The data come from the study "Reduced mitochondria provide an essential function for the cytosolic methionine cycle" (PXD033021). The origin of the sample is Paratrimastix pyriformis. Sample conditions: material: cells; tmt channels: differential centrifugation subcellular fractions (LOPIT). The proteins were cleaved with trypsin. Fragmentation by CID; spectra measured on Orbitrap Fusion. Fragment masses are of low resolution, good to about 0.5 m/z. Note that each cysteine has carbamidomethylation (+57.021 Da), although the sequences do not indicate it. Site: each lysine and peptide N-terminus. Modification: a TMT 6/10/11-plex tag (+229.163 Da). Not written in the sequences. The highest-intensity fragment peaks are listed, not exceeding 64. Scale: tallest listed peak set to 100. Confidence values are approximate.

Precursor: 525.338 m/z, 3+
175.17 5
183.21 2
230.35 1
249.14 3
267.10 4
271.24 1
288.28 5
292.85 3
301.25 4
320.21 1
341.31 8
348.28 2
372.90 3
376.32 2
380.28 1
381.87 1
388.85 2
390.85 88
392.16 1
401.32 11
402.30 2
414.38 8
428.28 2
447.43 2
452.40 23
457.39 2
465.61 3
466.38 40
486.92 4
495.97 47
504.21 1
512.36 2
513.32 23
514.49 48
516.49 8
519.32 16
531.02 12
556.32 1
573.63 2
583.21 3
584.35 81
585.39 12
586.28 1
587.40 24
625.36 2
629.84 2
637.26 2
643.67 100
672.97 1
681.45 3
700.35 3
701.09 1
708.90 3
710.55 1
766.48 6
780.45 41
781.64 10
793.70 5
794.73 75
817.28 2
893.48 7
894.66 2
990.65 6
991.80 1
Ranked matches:
* TRPPIPPRVRR 90%
Modifications: only the fixed ones | Theoretical neutral mass: 1572.9892 Da | Backbone bonds with an ion: 4 of 10 | Neutral mass: 1572.992 Da
Interpreted peaks: 175.17 [y1], 341.31 [b4^2+], 390.85 [y6^2+], 447.43 [y7^2+], 495.97 [y8^2+], 519.32 [parent-18^3+], 584.35 [b3], 585.39 [b3 isotope], 681.45 [b4], 700.35 [b10^2+], 780.45 [y6], 781.64 [y6 isotope], 893.48 [y7], 894.66 [y7 isotope], 990.65 [y8], 991.80 [y8 isotope]